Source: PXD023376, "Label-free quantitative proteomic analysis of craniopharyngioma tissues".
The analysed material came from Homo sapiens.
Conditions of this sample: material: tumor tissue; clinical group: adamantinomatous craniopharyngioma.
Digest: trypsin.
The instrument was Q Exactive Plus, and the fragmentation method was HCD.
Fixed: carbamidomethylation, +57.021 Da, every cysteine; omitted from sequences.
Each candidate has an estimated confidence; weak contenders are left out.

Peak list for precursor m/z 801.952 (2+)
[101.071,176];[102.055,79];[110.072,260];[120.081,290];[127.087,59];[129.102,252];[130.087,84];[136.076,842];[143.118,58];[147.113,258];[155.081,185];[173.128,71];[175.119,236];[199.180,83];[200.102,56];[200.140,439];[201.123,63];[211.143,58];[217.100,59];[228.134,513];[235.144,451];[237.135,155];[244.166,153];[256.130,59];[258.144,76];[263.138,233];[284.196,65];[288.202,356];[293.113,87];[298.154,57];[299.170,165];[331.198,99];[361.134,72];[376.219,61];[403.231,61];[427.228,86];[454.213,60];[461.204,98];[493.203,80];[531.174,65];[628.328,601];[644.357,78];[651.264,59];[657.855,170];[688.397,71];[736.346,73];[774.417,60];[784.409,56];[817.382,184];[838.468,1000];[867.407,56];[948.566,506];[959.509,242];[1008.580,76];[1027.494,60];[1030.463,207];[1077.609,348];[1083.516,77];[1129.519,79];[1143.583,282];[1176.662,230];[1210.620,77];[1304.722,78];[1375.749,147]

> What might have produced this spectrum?
NLAQVEPLHAEILR
Confidence in the match: 99%
Alternative assignments: none found

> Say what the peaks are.
Imm-Q (101.071); Imm-E (102.055); Imm-H (110.072); y1 (175.119); a2 (200.140); b2 (228.134); y2 (288.202); b3 (299.170); b4 (427.228); y11-NH3++ (644.357); y12++ (688.397); y8 (948.566); y9 (1077.609); y10 (1176.662); y11 (1304.722); y12 (1375.749)

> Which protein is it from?
ABC-type organic anion transporter ABCA8 (ABCA8, O94911), residues 1521 to 1534.